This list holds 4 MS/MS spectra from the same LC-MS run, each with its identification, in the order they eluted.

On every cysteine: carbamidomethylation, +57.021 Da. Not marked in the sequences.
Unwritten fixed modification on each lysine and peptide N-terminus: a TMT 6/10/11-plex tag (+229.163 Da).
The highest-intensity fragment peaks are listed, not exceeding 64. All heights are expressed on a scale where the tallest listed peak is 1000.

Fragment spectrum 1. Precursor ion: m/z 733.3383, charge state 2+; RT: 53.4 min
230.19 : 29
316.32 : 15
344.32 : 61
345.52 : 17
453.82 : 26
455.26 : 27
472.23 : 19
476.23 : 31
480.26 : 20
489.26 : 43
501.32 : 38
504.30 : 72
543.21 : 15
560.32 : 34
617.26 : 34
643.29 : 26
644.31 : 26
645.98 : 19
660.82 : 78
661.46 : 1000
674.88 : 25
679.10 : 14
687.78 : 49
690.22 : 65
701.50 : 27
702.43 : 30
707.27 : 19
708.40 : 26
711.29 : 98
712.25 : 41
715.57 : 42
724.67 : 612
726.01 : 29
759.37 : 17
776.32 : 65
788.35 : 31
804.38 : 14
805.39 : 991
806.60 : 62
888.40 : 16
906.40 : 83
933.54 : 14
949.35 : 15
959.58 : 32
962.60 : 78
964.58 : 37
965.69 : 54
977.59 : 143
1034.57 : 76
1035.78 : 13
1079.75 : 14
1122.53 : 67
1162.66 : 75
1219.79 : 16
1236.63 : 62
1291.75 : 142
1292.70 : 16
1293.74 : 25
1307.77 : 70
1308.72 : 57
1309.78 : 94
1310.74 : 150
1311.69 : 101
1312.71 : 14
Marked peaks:
489.26 → y4+
560.32 → y5+ +A
661.46 → y6+ +T
776.32 → y7+ +D
962.60 → y8+ +W
1122.53 → y9+ +C
344.32 → b1+ +N
504.30 → b2+ +C
690.22 → b3+ +W
805.39 → b4+ +D
906.40 → b5+ +T
977.59 → b6+ +A
1034.57 → b7+ +G
1162.66 → b8+ +Q
1291.75 → b9+ +E
643.29 → y6-H2O+
788.35 → b4-NH3+
959.58 → b6-H2O+
476.23 → a2+
724.67 → p-H2O++
1292.70 → b9+ isotope
Top hit: NCWDTAGQER (near certain, 99%)
Modifications: only the fixed ones
Precursor error: +0.1 ppm
Bond coverage: 9 of 9
Measured neutral mass: 1464.662 Da

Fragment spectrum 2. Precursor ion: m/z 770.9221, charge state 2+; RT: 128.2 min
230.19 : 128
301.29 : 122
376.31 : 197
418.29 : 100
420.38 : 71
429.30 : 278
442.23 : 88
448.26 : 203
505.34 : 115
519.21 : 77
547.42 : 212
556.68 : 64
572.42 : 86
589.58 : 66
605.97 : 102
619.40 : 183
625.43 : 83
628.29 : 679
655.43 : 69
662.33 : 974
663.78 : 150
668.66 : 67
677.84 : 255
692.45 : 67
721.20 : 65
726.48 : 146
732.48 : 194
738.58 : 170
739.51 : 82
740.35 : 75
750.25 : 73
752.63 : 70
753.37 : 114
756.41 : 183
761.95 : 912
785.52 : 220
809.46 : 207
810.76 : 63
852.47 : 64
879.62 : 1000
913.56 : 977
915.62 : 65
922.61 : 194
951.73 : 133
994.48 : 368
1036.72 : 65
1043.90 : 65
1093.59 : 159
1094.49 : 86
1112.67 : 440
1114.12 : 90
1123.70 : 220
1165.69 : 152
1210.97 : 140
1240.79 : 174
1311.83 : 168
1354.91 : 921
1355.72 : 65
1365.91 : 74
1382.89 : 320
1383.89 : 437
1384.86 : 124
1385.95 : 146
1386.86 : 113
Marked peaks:
418.29 → y5+
628.29 → y7+ +PL
756.41 → y8+ +Q
572.42 → b3+ +WGV
785.52 → b5+ +NV
913.56 → b6+ +Q
1123.70 → b8+ +PL
1354.91 → b11+ +SGS
761.95 → p-H2O++
1355.72 → b11+ isotope
Top hit: WGVNVQPLSGSPA (near certain, 99%)
Modifications: only the fixed ones
Precursor error: +3.1 ppm
Bond coverage: 5 of 12
Measured neutral mass: 1539.830 Da

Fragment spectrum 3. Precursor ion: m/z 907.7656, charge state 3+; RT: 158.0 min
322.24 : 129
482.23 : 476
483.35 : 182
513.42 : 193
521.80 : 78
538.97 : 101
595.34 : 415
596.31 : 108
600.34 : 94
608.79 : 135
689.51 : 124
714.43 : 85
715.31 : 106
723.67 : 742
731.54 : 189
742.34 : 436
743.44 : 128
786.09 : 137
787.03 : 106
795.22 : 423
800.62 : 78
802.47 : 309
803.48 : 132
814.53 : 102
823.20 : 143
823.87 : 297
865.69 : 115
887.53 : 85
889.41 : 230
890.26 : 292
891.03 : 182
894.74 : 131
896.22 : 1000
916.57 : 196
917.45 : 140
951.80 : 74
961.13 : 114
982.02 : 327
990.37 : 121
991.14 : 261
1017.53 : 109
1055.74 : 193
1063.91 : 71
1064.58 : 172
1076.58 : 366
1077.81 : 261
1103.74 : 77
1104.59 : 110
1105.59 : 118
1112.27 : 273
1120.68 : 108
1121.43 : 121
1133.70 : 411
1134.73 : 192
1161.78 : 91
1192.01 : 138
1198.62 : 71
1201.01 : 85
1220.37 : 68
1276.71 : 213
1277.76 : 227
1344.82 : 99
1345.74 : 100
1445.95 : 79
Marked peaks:
322.24 → y2+ +FR
482.23 → y3+ +C
595.34 → y4+ +L
742.34 → y5+ +F
889.41 → y6+ +F
1017.53 → y7+ +Q
1104.59 → y8+ +S
1276.71 → y10+ +N[+0.9840]G
689.51 → y11++ +T
795.22 → y13++ +PN
823.87 → y14++ +G
1161.78 → y20++
513.42 → b3+ +GIL
600.34 → b4+ +S
731.54 → b5+ +M
802.47 → b6+ +A
916.57 → b7+ +N
1076.58 → b8+ +C
538.97 → b8++
1133.70 → b9+ +G
1344.82 → b11+ +PN
723.67 → b12++ +T
990.37 → b17++
1063.91 → b18++ +F
1120.68 → b19++ +L
786.09 → y13-H2O++
814.53 → y14-H2O++
800.62 → b14-H2O++
714.43 → b12-H2O++ or b5-NH3+
483.35 → y3+ isotope
596.31 → y4+ isotope
743.44 → y5+ isotope
803.48 → b6+ isotope
917.45 → b7+ isotope
1134.73 → b9+ isotope
1345.74 → b11+ isotope
Top hit: GILSMANCGPNTN[+0.9840]GSQFFLCFR (very likely, 90%)
Modifications: deamidation on N13
Precursor error: +1.4 ppm
Bond coverage: 17 of 21
Measured neutral mass: 2720.275 Da

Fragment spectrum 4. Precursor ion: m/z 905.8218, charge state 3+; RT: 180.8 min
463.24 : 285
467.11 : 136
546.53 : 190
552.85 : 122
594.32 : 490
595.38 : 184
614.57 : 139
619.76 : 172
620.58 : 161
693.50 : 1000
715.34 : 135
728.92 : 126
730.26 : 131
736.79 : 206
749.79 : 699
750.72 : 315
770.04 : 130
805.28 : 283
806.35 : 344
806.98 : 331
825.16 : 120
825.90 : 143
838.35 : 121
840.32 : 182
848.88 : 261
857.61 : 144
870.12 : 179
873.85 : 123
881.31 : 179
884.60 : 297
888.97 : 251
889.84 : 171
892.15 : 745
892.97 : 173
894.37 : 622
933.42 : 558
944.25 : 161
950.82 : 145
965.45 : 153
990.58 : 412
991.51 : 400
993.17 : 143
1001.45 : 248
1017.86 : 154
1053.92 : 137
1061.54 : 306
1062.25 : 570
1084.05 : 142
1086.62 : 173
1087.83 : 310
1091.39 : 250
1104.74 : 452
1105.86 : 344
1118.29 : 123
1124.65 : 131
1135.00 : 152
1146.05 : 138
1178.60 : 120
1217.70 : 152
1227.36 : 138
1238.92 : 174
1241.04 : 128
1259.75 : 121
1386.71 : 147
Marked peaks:
463.24 → y2+ +SK
594.32 → y3+ +M
933.42 → y6+ +PEI
990.58 → y7+ +G
1104.74 → y8+ +N
552.85 → y8++
1217.70 → y9+ +I
950.82 → y15++
1001.45 → y16++ +T
715.34 → b5+
944.25 → b8+ +TGA
1091.39 → b9+ +F
619.76 → b10++ +F
693.50 → b11++ +F
749.79 → b12++ +L
806.35 → b13++ +I
892.15 → b15++ +NG
1061.54 → b18++ +PEI
1086.62 → y8-H2O+
595.38 → y3+ isotope
1105.86 → y8+ isotope
Top hit: AVAN[+0.9840]ETGAFFFLINGPEIMSK (very likely, 90%)
Modifications: deamidation on N4
Precursor error: +1.5 ppm
Bond coverage: 12 of 20
Measured neutral mass: 2714.444 Da

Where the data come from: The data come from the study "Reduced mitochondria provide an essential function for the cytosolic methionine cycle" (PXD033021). The sample was prepared from Paratrimastix pyriformis. Differential centrifugation fractions (9 pellets plus cytosol); SP3 trypsin digestion; TMT10plex labelling; pooled and high-pH reversed-phase fractionated into 8 fractions; nanoLC on 50 cm EASY-Spray column, Orbitrap Fusion SPS-MS3. Sample conditions: material: cells; tmt channels: differential centrifugation subcellular fractions (LOPIT). The proteins underwent trypsin digestion. The spectra come from Orbitrap Fusion, and fragmentation was by CID. Fragments were measured at unit resolution, so match them within 0.5 m/z.